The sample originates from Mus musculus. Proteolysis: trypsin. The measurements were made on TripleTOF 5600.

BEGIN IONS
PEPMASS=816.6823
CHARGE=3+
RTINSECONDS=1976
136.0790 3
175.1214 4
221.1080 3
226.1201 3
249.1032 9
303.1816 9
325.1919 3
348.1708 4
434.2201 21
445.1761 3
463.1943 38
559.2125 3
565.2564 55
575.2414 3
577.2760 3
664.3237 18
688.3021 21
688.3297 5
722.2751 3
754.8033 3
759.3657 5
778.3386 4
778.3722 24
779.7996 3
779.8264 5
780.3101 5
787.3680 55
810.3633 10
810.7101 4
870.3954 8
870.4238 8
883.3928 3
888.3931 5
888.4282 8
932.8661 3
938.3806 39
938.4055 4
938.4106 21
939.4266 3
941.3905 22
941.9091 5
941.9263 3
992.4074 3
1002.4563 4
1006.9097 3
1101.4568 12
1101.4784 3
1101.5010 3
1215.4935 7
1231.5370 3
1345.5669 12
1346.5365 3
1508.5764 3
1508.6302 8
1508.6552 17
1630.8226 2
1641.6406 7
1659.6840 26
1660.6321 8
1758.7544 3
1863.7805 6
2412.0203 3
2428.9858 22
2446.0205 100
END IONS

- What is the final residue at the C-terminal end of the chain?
  Arginine, symbol R.

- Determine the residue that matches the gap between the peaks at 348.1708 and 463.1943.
  The residue mass of aspartate (D) is 115.0269, which matches the gap of 115.0235.

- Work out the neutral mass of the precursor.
  The expression (m/z − 1.00728) × 3 evaluates to 2447.025 Da.

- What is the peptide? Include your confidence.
  (pyro)-QHVDPQATSGNDNYC(cam)NVMMQR, 99%

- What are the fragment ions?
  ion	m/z
y1	175.1214
y2	303.1816
y3	434.2201
y4	565.2564
y5	664.3237
y6	778.3722
y7	938.4055
y8	1101.4568
y9	1215.4935
b2	249.1032
b3	348.1708
b4	463.1943
b6	688.3021
b4-H2O	445.1761

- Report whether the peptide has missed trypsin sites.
  None present.

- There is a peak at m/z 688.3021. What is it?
  That peak, m/z 688.3021, is b6: the first 6 residues (QHVDPQ), charge 1+.